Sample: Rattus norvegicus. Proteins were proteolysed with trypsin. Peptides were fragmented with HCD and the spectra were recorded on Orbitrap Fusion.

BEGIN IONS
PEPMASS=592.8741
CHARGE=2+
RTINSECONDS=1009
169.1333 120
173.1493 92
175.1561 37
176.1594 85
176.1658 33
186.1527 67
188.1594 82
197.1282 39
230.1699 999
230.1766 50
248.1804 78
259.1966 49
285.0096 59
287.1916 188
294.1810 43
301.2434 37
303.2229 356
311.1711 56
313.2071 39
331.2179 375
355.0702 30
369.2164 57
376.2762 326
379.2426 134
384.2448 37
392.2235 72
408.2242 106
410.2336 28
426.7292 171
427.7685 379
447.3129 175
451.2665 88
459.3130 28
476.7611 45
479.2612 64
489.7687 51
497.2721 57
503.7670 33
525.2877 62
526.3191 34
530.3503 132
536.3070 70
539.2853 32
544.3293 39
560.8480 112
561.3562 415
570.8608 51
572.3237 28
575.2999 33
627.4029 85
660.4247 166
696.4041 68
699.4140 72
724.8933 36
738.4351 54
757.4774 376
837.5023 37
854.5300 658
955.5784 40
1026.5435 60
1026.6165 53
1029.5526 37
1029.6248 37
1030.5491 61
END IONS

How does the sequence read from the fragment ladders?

The precursor m/z of 592.8741 at charge 2+ translates to a neutral mass of 1183.734 Da.

The y series goes from the C-terminus, and its starting value is water plus a proton (19.018):
y1 376.2762: +357.2584 = K(+229.16)
y2 447.3129: +71.0367 = A
y3 561.3562: +114.0433 = N
y4 660.4247: +99.0685 = V
y5 757.4774: +97.0527 = P
y6 854.5300: +97.0526 = P
Whole peptide (MH+) minus the last y ion: 330.21 = T with the terminal +229.16

b-ion ladder, read starting at the N-terminus, from a single proton (1.007):
b1 331.2179: +330.2106 = T with the terminal +229.16
b? 738.4351: +407.2172 = an unassigned stretch
MH+ less water exceeds the last b ion by 428.30, corresponding to perhaps A + K(+229.16) (order unknown)

This spectrum was matched to [TMT6plex]-TPPVNAK[TMT6plex], which has a computed mass of 1183.733 Da.

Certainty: 0.99
Peaks accounted for:
ion	m/z
PV-28 internal	169.1333
PV internal	197.1282
intact tag	230.1699
PPV internal	294.1810
a(1)	303.2229
PVN internal	311.1711
b(1)	331.2179
y(1)	376.2762
y(5)^2	379.2426
PPVN internal	408.2242
y(6)^2	427.7685
y(2)	447.3129
PPVNA internal	479.2612
y(3)-17	544.3293
y(3)	561.3562
y(4)	660.4247
b(5)	738.4351
y(5)	757.4774
y(6)-17	837.5023
y(6)	854.5300